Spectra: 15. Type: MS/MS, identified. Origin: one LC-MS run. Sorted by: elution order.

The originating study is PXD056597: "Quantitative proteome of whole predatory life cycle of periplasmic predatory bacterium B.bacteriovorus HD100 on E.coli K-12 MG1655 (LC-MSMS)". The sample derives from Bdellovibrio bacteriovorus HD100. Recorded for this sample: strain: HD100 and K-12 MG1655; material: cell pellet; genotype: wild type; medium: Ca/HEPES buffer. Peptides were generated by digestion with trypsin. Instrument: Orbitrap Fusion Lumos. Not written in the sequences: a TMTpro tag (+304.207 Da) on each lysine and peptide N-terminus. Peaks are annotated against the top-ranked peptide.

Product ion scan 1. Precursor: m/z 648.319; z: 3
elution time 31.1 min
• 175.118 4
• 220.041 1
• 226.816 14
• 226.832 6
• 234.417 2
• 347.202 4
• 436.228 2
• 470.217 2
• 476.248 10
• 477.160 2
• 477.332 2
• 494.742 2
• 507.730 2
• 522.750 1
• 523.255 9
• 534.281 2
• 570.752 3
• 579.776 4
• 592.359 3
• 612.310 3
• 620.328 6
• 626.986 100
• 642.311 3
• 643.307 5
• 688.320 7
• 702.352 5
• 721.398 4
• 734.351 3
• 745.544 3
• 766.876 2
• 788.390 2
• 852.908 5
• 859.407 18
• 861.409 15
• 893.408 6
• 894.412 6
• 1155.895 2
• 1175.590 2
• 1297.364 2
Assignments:
ion	m/z
y(1)	175.118
y(3)	347.202
y(4)	476.248
a(2)	477.332
y(9)^2	494.742
b(3)	592.359
p-CH4SO^3	626.986
p-H2O^3	642.311
y(6)	688.320
b(4)	721.398
b(11)^2	734.351
Suggested sequence: SISESM[Oxidation]GSRPDEATR
Match confidence: 0.90
Formula: C71[13C]7H132N22[15N]2O31S; Explained intensity: 52%; Backbone bonds with an ion: 7 of 14; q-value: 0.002; Protein: 2-oxoglutarate/malate translocator (Bd1887, Q6MLW6); Residues: 163-177

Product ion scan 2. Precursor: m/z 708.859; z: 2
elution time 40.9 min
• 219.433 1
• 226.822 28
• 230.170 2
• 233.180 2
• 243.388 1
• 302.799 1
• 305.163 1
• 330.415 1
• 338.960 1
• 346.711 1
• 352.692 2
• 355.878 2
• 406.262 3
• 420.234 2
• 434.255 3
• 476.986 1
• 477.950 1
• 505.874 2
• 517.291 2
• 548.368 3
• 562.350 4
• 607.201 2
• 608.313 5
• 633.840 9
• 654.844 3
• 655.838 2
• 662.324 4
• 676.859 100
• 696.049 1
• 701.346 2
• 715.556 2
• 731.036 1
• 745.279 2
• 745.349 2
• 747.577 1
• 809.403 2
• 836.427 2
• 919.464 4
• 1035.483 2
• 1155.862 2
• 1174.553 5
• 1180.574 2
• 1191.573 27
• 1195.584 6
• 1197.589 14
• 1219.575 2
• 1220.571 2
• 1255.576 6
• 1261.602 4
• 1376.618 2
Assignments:
ion	m/z
y(2)-NH3	305.163
a(1)	406.262
b(1)	434.255
b(2)-CH4SO	517.291
y(5)	608.313
p-CH4SO^2	676.859
b(4)	809.403
y(7)	836.427
b(5)-H2O	919.464
Suggested sequence: EM[Oxidation]VEQGTFR
Match confidence: 0.90
Formula: C54[13C]7H98N14[15N]2O20S; Explained intensity: 43%; Backbone bonds with an ion: 3 of 8; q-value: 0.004; Protein: Nitrogen fixation specific regulatory protein NifA (nifA, Q6MRD2); Residues: 364-372

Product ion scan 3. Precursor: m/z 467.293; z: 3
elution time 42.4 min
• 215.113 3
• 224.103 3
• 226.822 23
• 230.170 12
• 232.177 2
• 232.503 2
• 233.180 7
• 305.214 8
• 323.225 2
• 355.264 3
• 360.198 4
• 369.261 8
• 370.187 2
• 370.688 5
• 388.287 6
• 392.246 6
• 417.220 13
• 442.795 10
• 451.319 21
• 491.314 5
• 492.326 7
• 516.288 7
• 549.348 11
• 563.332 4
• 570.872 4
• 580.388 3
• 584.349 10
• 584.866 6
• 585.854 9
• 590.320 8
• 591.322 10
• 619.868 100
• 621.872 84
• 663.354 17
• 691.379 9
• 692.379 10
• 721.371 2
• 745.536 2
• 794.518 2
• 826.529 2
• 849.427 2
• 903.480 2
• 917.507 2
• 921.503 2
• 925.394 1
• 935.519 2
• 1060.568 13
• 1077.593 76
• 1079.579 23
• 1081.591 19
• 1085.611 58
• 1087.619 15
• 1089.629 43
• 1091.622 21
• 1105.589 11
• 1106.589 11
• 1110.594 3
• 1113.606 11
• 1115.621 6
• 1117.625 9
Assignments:
ion	m/z
y(2)-NH3	215.113
intact tag	305.214
y(4)	360.198
b(1)^2	369.261
y(5)	417.220
b(2)^2	442.795
b(3)^2	492.326
y(6)	516.288
b(5)^2	549.348
b(6)^2	584.866
y(7)	663.354
Suggested sequence: KFVGGAGR
Match confidence: 0.90
Formula: C51[13C]14H108N14[15N]4O15; Explained intensity: 12%; Backbone bonds with an ion: 6 of 7; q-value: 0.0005; Protein: 6-hydroxymethylpterin diphosphokinase MptE-like domain-containing protein (Bd1677, Q6MMF6); Residues: 133-140

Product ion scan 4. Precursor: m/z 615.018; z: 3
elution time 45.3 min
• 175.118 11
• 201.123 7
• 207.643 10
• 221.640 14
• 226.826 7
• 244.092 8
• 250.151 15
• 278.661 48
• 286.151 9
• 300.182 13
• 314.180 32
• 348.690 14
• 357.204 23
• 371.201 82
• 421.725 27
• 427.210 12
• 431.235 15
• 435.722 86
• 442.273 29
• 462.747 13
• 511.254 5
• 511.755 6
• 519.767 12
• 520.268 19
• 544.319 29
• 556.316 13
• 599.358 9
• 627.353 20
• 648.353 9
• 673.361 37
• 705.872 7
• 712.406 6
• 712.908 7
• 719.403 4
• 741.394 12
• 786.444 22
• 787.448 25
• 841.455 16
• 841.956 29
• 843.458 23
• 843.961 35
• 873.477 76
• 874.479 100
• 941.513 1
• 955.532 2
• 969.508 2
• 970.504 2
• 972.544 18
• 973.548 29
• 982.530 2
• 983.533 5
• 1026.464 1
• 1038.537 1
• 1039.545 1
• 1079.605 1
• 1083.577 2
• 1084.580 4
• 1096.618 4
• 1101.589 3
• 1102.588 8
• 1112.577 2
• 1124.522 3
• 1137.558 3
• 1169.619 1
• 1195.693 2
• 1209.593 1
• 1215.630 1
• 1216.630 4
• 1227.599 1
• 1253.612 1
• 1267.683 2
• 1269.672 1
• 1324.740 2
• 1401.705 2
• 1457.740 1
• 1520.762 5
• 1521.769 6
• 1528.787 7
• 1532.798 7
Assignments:
ion	m/z
b(3)	648.353
y(10)^2	712.406
y(10)^2 13C	712.908
y(7)-NH3	1079.605
y(7)	1096.618
b(8)	1137.558
y(8)	1195.693
y(9)	1324.740
Suggested sequence: DVEVSSSEVRK
Match confidence: 0.90
Formula: C66[13C]14H137N17[15N]4O27; Explained intensity: 3%; Backbone bonds with an ion: 5 of 10; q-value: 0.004; Protein: Multifunctional fusion protein (rsfS, Q6MGS6); Residues: 176-186
Another precursor seems to contribute: HGGANEVSLEIQQR, 3+, precursor 614.66. Ions: y(1) 175.118, y(3) 431.235, y(4) 544.319, b(3) 556.316, b(4) 627.353, y(5) 673.361, b(5) 741.394, y(6) 786.444, y(7) 873.477, b(7) 969.508, y(8) 972.544, y(9) 1101.589, b(9) 1169.619, y(10) 1215.630

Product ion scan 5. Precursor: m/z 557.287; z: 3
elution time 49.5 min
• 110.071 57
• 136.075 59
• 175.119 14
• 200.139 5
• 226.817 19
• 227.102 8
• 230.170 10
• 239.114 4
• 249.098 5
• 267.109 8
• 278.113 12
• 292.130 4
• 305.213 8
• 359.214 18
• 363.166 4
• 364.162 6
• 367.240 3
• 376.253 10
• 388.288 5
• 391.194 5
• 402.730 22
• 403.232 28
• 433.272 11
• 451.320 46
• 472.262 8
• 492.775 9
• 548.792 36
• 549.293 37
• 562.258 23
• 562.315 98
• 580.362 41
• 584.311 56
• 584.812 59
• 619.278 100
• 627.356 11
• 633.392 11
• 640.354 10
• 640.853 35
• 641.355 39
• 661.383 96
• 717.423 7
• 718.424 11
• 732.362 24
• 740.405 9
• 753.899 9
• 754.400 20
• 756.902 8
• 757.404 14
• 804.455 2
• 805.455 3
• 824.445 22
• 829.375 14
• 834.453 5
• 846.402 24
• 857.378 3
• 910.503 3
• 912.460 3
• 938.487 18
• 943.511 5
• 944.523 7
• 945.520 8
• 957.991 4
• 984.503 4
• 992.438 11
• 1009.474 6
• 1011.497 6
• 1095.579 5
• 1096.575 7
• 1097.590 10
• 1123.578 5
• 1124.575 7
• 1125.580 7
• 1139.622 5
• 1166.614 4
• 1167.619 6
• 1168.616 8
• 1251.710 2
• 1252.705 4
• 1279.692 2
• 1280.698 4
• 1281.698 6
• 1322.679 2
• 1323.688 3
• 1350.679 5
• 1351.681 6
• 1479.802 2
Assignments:
ion	m/z
imm(Y)	136.075
y(1)	175.119
intact tag	305.213
b(1)	376.253
y(3)	391.194
b(2)	433.272
y(5)	562.258
b(3)	562.315
y(6)	619.278
a(4)	633.392
b(4)	661.383
y(7)	732.362
b(5)	824.445
y(8)-NH3	829.375
y(8)	846.402
b(6)	938.487
y(9)-NH3	992.438
y(9)	1009.474
Suggested sequence: AGEVYNLGGNSER
Match confidence: 0.99
Formula: C64[13C]7H113N19[15N]2O25; Explained intensity: 40%; Backbone bonds with an ion: 10 of 12; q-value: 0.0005; Protein: dTDP-glucose 4,6-dehydratase (rmlB, Q6MLY4); Residues: 246-258

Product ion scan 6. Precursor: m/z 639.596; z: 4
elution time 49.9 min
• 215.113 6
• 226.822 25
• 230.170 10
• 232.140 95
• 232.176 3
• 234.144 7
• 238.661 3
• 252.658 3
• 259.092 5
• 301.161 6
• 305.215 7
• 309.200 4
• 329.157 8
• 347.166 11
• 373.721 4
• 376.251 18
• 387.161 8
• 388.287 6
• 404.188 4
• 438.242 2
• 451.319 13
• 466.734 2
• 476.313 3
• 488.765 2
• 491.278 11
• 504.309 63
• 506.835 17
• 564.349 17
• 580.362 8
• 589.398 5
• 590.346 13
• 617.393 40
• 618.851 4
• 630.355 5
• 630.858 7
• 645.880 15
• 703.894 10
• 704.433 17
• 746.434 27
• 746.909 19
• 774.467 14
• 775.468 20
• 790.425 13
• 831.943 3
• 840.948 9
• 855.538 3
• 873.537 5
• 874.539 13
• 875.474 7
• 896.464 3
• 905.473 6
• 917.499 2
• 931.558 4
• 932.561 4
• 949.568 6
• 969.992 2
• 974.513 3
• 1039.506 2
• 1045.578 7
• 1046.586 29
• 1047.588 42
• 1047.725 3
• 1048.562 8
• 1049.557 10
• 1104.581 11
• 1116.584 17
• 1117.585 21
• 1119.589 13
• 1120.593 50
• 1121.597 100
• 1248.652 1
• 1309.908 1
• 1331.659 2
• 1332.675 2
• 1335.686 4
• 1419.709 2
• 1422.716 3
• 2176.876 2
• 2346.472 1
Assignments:
ion	m/z
intact tag	305.215
b(1)	376.251
y(1)	451.319
a(2)	476.313
b(2)	504.309
y(3)^2	506.835
y(4)^2	564.349
y(2)	580.362
a(3)	589.398
b(3)	617.393
y(5)^2	645.880
b(4)	746.434
y(7)^2	746.909
y(8)^2	790.425
y(9)-H2O^2	831.943
y(9)^2	840.948
b(5)	875.474
y(10)-H2O^2	896.464
y(10)^2	905.473
y(11)^2	969.992
Suggested sequence: AQIEETSSDYDKEK
Match confidence: 0.99
Formula: C92[13C]21H182N20[15N]6O39; Explained intensity: 30%; Backbone bonds with an ion: 12 of 13; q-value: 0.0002; Protein: Chaperonin GroEL (groEL, Q6MRI1); Residues: 350-363

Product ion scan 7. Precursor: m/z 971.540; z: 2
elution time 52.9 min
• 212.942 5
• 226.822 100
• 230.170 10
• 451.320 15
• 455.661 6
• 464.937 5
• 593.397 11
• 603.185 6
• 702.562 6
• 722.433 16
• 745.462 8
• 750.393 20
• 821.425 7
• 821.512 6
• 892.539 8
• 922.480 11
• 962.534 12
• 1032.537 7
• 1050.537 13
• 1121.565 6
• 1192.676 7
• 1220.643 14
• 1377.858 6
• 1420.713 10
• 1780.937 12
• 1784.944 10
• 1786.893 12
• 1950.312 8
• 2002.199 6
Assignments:
ion	m/z
y(1)	451.320
y(3)	593.397
y(4)	722.433
b(5)	750.393
b(6)	821.425
y(5)	821.512
y(6)	892.539
b(7)	922.480
p-H2O^2	962.534
b(8)-H2O	1032.537
b(8)	1050.537
b(9)	1121.565
y(9)	1192.676
b(10)	1220.643
b(12)	1420.713
Suggested sequence: GSSVDATQAVEAAK
Match confidence: 0.99
Formula: C70[13C]14H142N18[15N]4O29; Explained intensity: 45%; Backbone bonds with an ion: 9 of 13; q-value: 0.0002; Protein: Osmotically inducible protein OsmC (yhfA, Q6MNU5); Residues: 95-108

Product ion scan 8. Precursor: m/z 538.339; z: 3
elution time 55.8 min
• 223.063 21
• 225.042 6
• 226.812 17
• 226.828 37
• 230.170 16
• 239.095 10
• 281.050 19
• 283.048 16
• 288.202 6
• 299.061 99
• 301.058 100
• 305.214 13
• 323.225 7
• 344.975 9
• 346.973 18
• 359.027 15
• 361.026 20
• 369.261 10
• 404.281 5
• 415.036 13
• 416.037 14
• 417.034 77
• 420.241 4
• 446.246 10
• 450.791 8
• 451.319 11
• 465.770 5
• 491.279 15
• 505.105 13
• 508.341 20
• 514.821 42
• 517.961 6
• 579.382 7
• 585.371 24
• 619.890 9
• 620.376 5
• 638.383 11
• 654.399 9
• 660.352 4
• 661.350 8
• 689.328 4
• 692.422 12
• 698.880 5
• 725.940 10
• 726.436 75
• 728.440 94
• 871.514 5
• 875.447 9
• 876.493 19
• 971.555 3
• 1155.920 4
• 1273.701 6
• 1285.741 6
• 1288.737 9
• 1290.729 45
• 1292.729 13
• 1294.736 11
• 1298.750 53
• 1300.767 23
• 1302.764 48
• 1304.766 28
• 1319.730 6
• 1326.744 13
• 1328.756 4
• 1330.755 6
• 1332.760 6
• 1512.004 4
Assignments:
ion	m/z
y(2)	288.202
intact tag	305.214
b(1)^2	369.261
b(2)^2	450.791
b(3)^2	514.821
y(5)	585.371
b(5)^2	619.890
b(6)-H2O^2	654.399
y(7)	876.493
Suggested sequence: KYQPLSLR
Match confidence: 0.90
Formula: C62[13C]14H127N15[15N]4O18; Explained intensity: 11%; Backbone bonds with an ion: 5 of 7; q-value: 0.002; Protein: Putative Ni,Fe-hydrogenase I cytochrome b subunit (Bd1410, Q6MN52); Residues: 8-15

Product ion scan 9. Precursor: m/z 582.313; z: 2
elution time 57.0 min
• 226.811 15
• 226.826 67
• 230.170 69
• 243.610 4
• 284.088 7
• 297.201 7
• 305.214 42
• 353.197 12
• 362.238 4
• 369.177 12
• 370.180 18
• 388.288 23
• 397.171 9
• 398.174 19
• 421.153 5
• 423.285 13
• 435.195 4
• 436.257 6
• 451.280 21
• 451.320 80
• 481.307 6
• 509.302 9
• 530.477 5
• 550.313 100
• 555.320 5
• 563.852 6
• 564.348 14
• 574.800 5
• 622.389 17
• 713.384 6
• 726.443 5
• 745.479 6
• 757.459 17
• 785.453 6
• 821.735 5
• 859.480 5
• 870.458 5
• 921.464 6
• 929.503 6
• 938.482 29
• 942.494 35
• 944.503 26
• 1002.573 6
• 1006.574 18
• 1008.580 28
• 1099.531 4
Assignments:
ion	m/z
intact tag	305.214
b(1)	362.238
a(2)	481.307
b(2)	509.302
p-CH4SO^2	550.313
b(3)	622.389
a(4)	757.459
b(4)	785.453
Suggested sequence: GFLYM[Oxidation]GR
Match confidence: 0.90
Formula: C47[13C]7H83N11[15N]2O13S; Explained intensity: 25%; Backbone bonds with an ion: 4 of 6; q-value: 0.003; Protein: Glutamine--fructose-6-phosphate aminotransferase [isomerizing] (glmS, Q6MHW0); Residues: 486-492

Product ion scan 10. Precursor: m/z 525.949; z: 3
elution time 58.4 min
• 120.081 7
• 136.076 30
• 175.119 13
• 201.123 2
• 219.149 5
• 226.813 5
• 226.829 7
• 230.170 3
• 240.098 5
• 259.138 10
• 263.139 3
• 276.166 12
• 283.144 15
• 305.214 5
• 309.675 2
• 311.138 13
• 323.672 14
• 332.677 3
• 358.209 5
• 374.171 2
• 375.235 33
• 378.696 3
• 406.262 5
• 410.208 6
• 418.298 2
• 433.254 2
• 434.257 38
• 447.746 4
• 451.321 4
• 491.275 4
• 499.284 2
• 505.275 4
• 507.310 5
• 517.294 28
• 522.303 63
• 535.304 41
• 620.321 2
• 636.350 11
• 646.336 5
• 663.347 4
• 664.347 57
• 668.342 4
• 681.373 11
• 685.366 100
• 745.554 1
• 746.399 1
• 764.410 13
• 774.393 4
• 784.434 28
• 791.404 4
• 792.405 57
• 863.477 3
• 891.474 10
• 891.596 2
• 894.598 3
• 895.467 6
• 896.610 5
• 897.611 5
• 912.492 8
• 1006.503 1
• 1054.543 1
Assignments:
ion	m/z
imm(F)	120.081
imm(Y)	136.076
y(1)	175.119
VT internal	201.123
y(2)-NH3	259.138
VY internal	263.139
y(2)	276.166
YF-CO internal	283.144
intact tag	305.214
YF internal	311.138
y(3)-NH3	358.209
y(3)	375.235
a(1)	406.262
VYF internal	410.208
b(1)	434.257
y(7)-H2O^2	447.746
y(4)-NH3	505.275
a(2)	507.310
b(2)-H2O	517.294
y(4)	522.303
b(2)	535.304
a(3)	636.350
b(3)-H2O	646.336
b(3)	664.347
y(5)-NH3	668.342
y(5)	685.366
a(4)	764.410
b(4)-H2O	774.393
y(6)	784.434
b(4)	792.405
a(5)	863.477
b(5)	891.474
y(7)-NH3	895.467
y(7)	912.492
b(6)	1054.543
Suggested sequence: ETEQVYFVTR
Match confidence: 0.99
Formula: C65[13C]7H111N15[15N]2O22; Explained intensity: 87%; Backbone bonds with an ion: 9 of 9; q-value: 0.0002; Protein: Porin (Bd0425, Q6MQN6); Residues: 69-78

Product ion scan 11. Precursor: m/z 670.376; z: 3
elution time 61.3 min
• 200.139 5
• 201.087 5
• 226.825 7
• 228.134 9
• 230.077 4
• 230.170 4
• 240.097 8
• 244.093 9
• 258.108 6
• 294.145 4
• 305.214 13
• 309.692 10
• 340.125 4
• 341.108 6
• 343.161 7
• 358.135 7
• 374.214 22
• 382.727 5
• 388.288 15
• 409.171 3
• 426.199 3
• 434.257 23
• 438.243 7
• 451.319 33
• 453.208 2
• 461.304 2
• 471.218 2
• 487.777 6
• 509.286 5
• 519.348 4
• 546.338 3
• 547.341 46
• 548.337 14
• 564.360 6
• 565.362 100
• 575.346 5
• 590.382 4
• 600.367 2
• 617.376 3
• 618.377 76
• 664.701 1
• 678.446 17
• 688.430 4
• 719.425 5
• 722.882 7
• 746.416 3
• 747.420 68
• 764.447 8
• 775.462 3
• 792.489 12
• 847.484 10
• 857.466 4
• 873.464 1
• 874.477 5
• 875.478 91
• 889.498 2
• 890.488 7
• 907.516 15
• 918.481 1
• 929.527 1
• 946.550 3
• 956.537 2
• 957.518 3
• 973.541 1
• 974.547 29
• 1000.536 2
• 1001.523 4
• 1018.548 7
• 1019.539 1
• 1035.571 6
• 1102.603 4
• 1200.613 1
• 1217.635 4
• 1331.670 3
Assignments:
ion	m/z
QV-CO internal	200.139
AE internal	201.087
QV internal	228.134
DN internal	230.077
EQ-H2O internal	240.097
QD internal	244.093
EQ internal	258.108
intact tag	305.214
VQD internal	343.161
QDN internal	358.135
b(1)	434.257
y(1)	451.319
QVQD internal	471.218
y(6)-H2O^2	509.286
a(2)	519.348
b(2)	547.341
y(2)-NH3	548.337
y(2)	565.362
a(3)	590.382
b(3)-H2O	600.367
b(3)	618.377
p-NH3^3	664.701
y(3)	678.446
a(4)	719.425
y(10)-H2O^2	722.882
b(4)	747.420
y(4)-NH3	775.462
y(4)	792.489
a(5)	847.484
b(5)-H2O	857.466
b(5)	875.478
y(5)-H2O	889.498
y(5)-NH3	890.488
y(5)	907.516
a(6)	946.550
b(6)-H2O	956.537
b(6)-NH3	957.518
b(6)	974.547
y(6)-NH3	1018.548
y(6)	1035.571
b(7)	1102.603
b(8)-NH3	1200.613
b(8)	1217.635
b(9)	1331.670
Suggested sequence: ELAEQVQDNINK
Match confidence: 0.99
Formula: C74[13C]14H147N19[15N]4O29; Explained intensity: 82%; Backbone bonds with an ion: 11 of 11; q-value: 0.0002; Protein: ATP-dependent RNA helicase (rhlB, Q6MHS8); Residues: 103-114

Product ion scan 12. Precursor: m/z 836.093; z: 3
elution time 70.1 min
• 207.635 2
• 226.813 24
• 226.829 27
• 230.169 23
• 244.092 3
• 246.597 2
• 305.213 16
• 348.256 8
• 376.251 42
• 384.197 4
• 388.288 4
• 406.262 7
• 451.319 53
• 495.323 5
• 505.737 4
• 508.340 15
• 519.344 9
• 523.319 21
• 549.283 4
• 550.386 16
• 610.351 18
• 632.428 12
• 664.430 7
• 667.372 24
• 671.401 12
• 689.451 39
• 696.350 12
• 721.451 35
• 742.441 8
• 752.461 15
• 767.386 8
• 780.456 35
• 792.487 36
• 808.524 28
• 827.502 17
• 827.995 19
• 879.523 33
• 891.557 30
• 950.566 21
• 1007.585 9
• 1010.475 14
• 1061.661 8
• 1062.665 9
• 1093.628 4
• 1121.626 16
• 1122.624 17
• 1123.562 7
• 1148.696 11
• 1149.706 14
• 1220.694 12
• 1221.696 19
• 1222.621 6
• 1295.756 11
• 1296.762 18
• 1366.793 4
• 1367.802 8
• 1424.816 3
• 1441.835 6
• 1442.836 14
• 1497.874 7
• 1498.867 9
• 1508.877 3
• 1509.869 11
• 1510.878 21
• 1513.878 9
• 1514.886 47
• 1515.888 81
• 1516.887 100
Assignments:
ion	m/z
intact tag	305.213
y(1)	451.319
y(2)	508.340
b(2)	549.283
y(3)	671.401
b(3)	696.350
y(4)	742.441
b(4)	767.386
b(6)	1010.475
b(7)	1123.562
b(8)	1222.621
Suggested sequence: DEFAQDLVNNNEAAYGK
Match confidence: 0.90
Formula: C97[13C]14H170N24[15N]4O37; Explained intensity: 13%; Backbone bonds with an ion: 10 of 16; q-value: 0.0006; Protein: Aspartate--tRNA(Asp/Asn) ligase (aspS, Q6MI59); Residues: 497-513

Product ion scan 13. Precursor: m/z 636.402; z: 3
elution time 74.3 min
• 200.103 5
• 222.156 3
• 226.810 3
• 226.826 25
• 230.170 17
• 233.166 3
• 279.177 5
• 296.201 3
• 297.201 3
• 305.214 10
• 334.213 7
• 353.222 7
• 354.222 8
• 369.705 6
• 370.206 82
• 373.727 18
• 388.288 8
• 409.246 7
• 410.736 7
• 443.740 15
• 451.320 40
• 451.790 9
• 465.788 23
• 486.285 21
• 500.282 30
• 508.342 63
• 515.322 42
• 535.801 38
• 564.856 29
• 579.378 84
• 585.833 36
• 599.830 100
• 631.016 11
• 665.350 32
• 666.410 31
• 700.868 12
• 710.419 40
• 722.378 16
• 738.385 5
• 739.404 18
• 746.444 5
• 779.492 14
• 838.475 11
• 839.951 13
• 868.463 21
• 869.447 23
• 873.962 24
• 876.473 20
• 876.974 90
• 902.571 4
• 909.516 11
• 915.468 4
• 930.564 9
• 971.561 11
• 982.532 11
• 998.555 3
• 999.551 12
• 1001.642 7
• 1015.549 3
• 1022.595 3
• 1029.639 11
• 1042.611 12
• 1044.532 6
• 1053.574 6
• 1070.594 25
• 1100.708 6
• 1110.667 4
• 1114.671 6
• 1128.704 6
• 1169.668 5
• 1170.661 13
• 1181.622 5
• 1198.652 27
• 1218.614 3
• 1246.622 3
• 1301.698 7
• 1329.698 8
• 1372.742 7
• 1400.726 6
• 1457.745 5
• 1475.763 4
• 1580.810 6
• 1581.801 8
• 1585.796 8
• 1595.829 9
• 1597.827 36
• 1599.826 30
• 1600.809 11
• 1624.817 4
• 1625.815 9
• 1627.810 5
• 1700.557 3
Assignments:
ion	m/z
intact tag	305.214
b(4)^2	373.727
b(5)^2	409.246
y(1)	451.320
b(6)^2	465.788
b(7)^2	515.322
b(8)^2	564.856
y(2)	579.378
y(3)	666.410
b(4)	746.444
y(4)	779.492
a(6)	902.571
b(6)	930.564
a(7)	1001.642
b(7)	1029.639
a(8)	1100.708
b(8)	1128.704
Suggested sequence: RAVDALVVLSQK
Match confidence: 0.99
Formula: C73[13C]14H153N19[15N]4O23; Explained intensity: 23%; Backbone bonds with an ion: 8 of 11; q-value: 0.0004; Protein: D-amino acid dehydrogenase (dadA, Q6MQY0); Residues: 107-118

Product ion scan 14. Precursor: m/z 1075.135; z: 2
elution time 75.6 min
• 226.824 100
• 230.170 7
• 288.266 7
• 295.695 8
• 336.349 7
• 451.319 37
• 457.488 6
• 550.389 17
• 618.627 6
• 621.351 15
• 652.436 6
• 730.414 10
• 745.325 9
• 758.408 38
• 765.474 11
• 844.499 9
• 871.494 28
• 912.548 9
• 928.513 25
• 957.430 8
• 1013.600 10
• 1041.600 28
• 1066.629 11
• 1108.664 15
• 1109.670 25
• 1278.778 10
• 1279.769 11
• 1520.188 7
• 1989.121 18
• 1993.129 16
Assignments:
ion	m/z
y(1)	451.319
y(2)	550.389
b(4)	621.351
a(5)	730.414
b(5)	758.408
y(4)	765.474
b(6)	871.494
y(5)	912.548
b(7)	928.513
a(8)	1013.600
b(8)	1041.600
p-NH3^2	1066.629
y(7)	1108.664
y(9)	1278.778
Suggested sequence: GGTTHIGLPVFNTVK
Match confidence: 0.99
Formula: C86[13C]14H163N21[15N]4O26; Explained intensity: 52%; Backbone bonds with an ion: 9 of 14; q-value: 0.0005; Protein: Succinate--CoA ligase [ADP-forming] subunit alpha (sucD, Q6MGW0); Residues: 44-58

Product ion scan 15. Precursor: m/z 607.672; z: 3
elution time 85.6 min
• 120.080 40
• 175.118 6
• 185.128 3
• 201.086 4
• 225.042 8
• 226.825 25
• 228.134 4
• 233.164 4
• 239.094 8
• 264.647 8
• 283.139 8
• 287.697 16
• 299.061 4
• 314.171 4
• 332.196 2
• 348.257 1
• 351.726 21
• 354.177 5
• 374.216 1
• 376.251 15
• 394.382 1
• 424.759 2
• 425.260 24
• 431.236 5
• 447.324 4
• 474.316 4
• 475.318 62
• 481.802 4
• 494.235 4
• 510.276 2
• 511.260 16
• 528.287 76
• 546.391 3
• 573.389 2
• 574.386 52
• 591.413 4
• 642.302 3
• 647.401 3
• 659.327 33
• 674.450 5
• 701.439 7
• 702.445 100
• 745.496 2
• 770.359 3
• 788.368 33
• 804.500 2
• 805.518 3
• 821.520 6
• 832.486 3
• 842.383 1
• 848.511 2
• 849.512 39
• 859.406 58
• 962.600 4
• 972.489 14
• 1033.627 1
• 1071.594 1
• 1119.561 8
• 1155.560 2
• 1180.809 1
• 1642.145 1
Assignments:
ion	m/z
imm(F)	120.080
y(1)	175.118
LA internal	185.128
AE internal	201.086
VQ internal	228.134
y(5)^2	264.647
PGQ internal	283.139
LAE internal	314.171
FLA internal	332.196
a(1)	348.257
PGQA internal	354.177
y(3)	374.216
b(1)	376.251
y(4)	431.236
a(2)	447.324
b(2)	475.318
y(5)-NH3	511.260
y(5)	528.287
a(3)	546.391
b(3)	574.386
y(6)-NH3	642.302
y(6)	659.327
a(4)	674.450
b(4)	702.445
y(7)-H2O	770.359
y(7)	788.368
a(5)	821.520
b(5)-NH3	832.486
y(8)-NH3	842.383
b(5)	849.512
y(8)	859.406
b(6)	962.600
y(9)	972.489
b(7)	1033.627
y(10)	1119.561
Suggested sequence: AVVQFLAEMPGQAR
Match confidence: 0.99
Formula: C75[13C]7H134N20[15N]2O22S; Explained intensity: 80%; Backbone bonds with an ion: 12 of 13; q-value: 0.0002; Protein: Uncharacterized protein (Bd3119, Q6MIN4); Residues: 398-411